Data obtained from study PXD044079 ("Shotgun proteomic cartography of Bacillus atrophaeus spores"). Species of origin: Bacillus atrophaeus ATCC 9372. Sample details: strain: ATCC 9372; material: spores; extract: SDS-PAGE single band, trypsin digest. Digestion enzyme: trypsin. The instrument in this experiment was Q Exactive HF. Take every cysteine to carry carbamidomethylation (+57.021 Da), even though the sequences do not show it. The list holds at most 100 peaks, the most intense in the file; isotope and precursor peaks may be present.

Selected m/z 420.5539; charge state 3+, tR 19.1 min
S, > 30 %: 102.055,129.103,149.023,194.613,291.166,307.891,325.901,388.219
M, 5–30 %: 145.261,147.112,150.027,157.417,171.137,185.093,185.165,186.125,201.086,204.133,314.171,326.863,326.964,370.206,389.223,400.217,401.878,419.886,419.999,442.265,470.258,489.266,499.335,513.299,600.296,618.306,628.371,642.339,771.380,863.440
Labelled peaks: 147.112 -> y1+ +K, 204.133 -> y2+ +G, 291.166 -> y3+ +S, 388.219 -> y4+ +P, 194.613 -> y4++, 489.266 -> y5+ +T, 618.306 -> y6+ +E, 400.217 -> b4+, 513.299 -> b5+ +I, 642.339 -> b6+ +E, 771.380 -> b7+ +E, 129.103 -> y1-H2O+, 370.206 -> y4-H2O+, 600.296 -> y6-H2O+, 185.093 -> internal PS, 201.086 -> internal AE, 314.171 -> internal AEI, 442.265 -> internal KAEI, 102.055 -> imm(E), 389.223 -> y4+ M+1
Proposed peptides: {"AKAEIEETPSGK": "very high, 99%"}
PTMs: none; Formula: C53H90N14O21; Theoretical neutral mass: 1258.6405 Da; Precursor mass error: -0.5 ppm; Explained intensity: 65%; Bonds covered: 8 of 11; From protein: DNA gyrase subunit A (gyrA, A0ABM5M3A3); Position in protein: 245-256; Taxon: Bacillus atrophaeus; Precursor neutral mass: 1258.640 Da